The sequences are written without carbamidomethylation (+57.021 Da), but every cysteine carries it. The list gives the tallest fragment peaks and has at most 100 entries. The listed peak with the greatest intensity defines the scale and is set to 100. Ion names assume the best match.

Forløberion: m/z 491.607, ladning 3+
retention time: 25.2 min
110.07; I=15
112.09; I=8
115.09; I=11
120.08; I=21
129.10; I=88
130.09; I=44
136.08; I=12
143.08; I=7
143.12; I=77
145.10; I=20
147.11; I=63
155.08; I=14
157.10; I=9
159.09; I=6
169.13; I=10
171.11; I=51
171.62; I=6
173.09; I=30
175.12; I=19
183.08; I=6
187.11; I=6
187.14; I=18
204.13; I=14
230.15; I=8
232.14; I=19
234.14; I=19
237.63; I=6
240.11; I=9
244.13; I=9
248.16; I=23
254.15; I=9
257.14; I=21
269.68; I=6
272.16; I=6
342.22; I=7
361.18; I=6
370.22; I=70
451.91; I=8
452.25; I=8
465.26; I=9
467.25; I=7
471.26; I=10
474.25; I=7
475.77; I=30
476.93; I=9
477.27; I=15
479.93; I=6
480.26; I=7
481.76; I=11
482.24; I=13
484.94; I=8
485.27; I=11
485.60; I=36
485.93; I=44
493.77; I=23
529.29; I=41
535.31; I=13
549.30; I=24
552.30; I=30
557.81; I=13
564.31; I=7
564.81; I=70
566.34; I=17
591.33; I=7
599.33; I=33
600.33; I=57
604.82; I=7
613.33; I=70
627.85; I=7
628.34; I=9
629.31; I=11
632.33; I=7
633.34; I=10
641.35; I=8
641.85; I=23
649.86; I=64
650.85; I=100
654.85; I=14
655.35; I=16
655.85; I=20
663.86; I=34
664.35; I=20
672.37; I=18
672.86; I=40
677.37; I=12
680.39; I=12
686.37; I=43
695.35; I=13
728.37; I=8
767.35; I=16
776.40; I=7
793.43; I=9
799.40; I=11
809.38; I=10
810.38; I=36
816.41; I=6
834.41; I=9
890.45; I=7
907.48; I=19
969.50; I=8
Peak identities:
147.11 → y1 +K
248.16 → y2 +T
793.43 → y6
907.48 → y7 +N
552.30 → y9^2+ +PV
257.14 → b2 +(carb)-GR
370.22 → b3 +I
234.14 → b4^2+ +P
566.34 → b5 +V
680.39 → b6 +N
475.77 → b8^2+ +NR
549.30 → b9^2+ +F
613.33 → b10^2+ +Q
663.86 → b11^2+ +T
129.10 → y1-H2O
130.09 → y1-NH3
230.15 → y2-H2O
890.45 → y7-NH3
600.33 → y10-NH3^2+
240.11 → b2-NH3
467.25 → b8-NH3^2+
604.82 → b10-NH3^2+
654.85 → b11-H2O^2+
655.35 → b11-NH3^2+
342.22 → a3
485.60 → precursor-H2O^3+
485.93 → precursor-NH3^3+
112.09 → imm(R-NH3)
120.08 → imm(F)
655.85 → b11-NH3^2+ M+1
Candidate: (carb)-GRIPVNNRFQTK
Estimated probability: 0.85
Competing matches: n/a
PTMs: carbamylation on the N-terminus
Share of listed intensity explained: 41%
Cleavages seen: 9 of 11
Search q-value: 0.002
Order not fixed by the main ion series: G1-R2, N7-R8

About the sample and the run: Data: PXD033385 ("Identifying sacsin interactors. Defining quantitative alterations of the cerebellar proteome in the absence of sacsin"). Species listed for the study: Homo sapiens and Mus musculus. The study asks what sacsin, the protein lost in the neurodegenerative ataxia ARSACS, does in neurons. Endogenous sacsin was immunoprecipitated from SH-SY5Y cells differentiated into neurons, with SACS knockout cells as the negative control, to find its interactors. Label-free proteomics compared cerebella of 5-month-old Sacs knockout and wild-type mice (3 each, each injected twice). Proteolytic enzyme: trypsin. Frag. method: HCD.